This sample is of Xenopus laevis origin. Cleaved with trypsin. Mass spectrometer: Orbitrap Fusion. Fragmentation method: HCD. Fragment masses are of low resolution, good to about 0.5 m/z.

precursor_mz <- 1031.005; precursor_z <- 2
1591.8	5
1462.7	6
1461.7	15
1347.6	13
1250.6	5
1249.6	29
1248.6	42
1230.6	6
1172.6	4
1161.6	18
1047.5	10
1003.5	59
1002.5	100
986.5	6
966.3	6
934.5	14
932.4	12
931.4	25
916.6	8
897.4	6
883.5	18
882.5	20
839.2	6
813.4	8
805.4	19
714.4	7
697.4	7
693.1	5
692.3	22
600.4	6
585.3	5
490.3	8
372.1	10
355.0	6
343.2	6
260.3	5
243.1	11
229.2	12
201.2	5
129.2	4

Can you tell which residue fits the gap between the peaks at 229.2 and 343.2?
With a residue mass of 114.0, asparagine (N) matches the gap of 114.0.

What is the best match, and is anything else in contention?
VENQENVSNLEISDTELK
Confidence in the match: 99%

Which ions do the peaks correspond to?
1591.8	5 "unknown"
1462.7	6 "y13+ iso1"
1461.7	15 "y13+"
1347.6	13 "y12+"
1250.6	5 "unknown"
1249.6	29 "y11+ iso1"
1248.6	42 "y11+"
1230.6	6 "y11-H2O+"
1172.6	4 "unknown"
1161.6	18 "y10+"
1047.5	10 "y9+"
1003.5	59 "unknown"
1002.5	100 "unknown"
986.5	6 "a9+"
966.3	6 "unknown"
934.5	14 "y8+"
932.4	12 "unknown"
931.4	25 "unknown"
916.6	8 "unknown"
897.4	6 "unknown"
883.5	18 "unknown"
882.5	20 "b8-H2O+"
839.2	6 "unknown"
813.4	8 "b7+"
805.4	19 "y7+"
714.4	7 "b6+"
697.4	7 "b6-NH3+"
693.1	5 "y6+ iso1"
692.3	22 "y6+"
600.4	6 "b5+"
585.3	5 "unknown"
490.3	8 "y4+"
372.1	10 "y3-NH3+"
355.0	6 "unknown"
343.2	6 "b3+"
260.3	5 "y2+"
243.1	11 "y2-NH3+"
229.2	12 "b2+"
201.2	5 "a2+"
129.2	4 "y1-H2O+"

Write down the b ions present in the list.
b2, b3, b5, b6 and b7.